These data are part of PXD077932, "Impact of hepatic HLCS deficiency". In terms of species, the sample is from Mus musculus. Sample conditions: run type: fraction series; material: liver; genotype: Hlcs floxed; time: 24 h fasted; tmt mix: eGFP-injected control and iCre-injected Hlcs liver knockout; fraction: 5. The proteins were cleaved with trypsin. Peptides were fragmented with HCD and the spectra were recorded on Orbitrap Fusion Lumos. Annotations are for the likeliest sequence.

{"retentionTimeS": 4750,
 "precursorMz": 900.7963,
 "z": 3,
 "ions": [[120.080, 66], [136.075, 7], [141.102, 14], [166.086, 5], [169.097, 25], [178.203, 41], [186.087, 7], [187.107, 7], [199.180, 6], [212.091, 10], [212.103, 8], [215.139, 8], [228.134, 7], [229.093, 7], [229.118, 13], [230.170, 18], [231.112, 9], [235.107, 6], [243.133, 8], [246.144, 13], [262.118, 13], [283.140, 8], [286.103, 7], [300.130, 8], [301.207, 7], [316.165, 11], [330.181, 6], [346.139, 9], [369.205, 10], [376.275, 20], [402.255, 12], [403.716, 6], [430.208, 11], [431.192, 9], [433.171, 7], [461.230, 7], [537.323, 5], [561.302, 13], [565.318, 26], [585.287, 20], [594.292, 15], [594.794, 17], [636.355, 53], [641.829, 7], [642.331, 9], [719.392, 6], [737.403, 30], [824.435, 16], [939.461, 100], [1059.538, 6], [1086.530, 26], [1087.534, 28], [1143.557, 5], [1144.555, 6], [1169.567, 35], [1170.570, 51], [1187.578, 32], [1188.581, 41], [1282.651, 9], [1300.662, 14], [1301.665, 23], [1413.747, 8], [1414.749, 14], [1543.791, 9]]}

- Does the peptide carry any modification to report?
  Yes. The peptide carries the following: a TMT 6/10/11-plex tag on the N-terminus.

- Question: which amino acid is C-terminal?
  Leucine or isoleucine, symbol L/I.

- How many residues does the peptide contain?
  It has 23 residues.

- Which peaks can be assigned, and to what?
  {"120.08": "imm F", "136.08": "imm Y", "141.10": "int(PA-CO)", "169.10": "int(PA)", "186.09": "int(NA)", "212.10": "int(NP)", "215.14": "int(TL)", "228.13": "y2-H2O", "229.09": "int(NN)", "229.12": "y2-NH3", "230.17": "tag ion", "235.11": "int(YA)", "243.13": "int(LE)", "246.14": "y2", "262.12": "int(FN)", "283.14": "int(ANP)", "300.13": "int(NNA)", "301.21": "b1", "316.17": "int(PAF)", "402.26": "b2", "430.21": "int(NPAF)", "537.32": "a3", "561.30": "y5", "565.32": "b3", "636.36": "b4", "719.39": "b5-H2O", "737.40": "b5", "824.44": "b6", "939.46": "b7", "1086.53": "b8", "1087.53": "b8+i", "1169.57": "b9-H2O", "1170.57": "b9-H2O+i", "1187.58": "b9", "1188.58": "b9+i", "1282.65": "b10-H2O", "1300.66": "b10", "1413.75": "b11", "1414.75": "b11+i"}

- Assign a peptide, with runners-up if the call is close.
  {"(tmt)-ATYATSDFTLLELNNAANPAFNL": 0.99}

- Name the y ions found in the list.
  y2 and y5.

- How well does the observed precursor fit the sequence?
  With a calculated m/z of 900.7955, the error comes to +0.9 ppm.